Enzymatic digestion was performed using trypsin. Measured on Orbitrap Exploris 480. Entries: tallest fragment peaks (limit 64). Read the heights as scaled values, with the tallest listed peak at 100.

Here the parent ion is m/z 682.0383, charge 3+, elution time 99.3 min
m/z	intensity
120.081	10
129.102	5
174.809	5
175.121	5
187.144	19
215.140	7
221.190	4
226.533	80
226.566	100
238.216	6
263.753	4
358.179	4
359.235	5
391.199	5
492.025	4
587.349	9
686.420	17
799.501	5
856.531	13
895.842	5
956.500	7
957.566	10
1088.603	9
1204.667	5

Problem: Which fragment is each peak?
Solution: 175.121 y1 +R, 359.235 y3 +AL, 587.349 y5 +VE, 686.420 y6 +V, 799.501 y7 +I, 856.531 y8 +G, 957.566 y9 +T, 1088.603 y10 +M, 215.140 b2 +TL, 956.500 b9, 187.144 a2

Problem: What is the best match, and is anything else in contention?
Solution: TLEEEAVLAMTGIVVEALR, 0.99

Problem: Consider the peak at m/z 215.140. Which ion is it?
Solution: The ion b2 accounts for m/z 215.140: the first 2 residues (TL), charge 1+.